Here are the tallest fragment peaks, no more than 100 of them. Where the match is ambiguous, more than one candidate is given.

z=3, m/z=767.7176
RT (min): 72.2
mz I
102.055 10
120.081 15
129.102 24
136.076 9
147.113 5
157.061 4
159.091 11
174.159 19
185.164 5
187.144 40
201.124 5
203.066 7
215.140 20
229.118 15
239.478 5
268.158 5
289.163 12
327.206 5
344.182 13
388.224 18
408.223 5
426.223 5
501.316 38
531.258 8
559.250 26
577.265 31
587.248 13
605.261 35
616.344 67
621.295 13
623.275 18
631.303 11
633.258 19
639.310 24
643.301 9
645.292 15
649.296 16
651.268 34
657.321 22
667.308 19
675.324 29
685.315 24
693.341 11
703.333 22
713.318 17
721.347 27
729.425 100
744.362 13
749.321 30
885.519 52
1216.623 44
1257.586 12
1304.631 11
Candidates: {"TLEWDVNNLSDEGVLDLVNR": "99%"}
PTMs: none; Molecular formula: C99H157N27O36; Order not fixed by the main ion series: T1-L2, W4-D5, N7-L9, S10-E12, G13-V14, L17-V18, N19-R20
Assignments: 102.055: immonium E | 159.091: immonium W | 187.144: a2 | 201.124: LS internal | 203.066: SD internal | 215.140: b2 | 229.118: LD internal | 289.163: y2 | 327.206: LVN internal | 344.182: b3 | 501.316: y4 | 616.344: y5 | 645.292: b5 | 729.425: y6 | 744.362: b6 | 885.519: y8 | 1216.623: y11

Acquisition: Enzyme: trypsin.